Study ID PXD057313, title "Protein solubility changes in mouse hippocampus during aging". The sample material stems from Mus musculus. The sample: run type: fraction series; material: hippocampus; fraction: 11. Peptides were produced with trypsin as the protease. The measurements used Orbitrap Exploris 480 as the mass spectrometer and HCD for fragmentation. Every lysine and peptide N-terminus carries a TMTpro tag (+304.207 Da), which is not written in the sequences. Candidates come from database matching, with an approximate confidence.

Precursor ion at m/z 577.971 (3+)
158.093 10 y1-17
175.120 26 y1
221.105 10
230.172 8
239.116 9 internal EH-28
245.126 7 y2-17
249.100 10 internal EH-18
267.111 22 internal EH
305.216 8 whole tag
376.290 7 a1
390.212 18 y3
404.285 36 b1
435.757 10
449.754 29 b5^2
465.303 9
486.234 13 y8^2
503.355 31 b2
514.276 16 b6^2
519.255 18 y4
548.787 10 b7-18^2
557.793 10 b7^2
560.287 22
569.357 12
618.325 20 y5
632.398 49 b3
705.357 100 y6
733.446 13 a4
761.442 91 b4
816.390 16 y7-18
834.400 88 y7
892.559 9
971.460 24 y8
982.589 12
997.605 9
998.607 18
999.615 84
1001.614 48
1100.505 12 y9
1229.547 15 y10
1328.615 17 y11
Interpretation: VVEEHESVEQSR - 0.99
Intensity explained: 74%
Cleavages seen: 10 of 11
Organism: Mus musculus
Measured neutral mass: 1730.891 Da
Order taken from the database: Q10-S11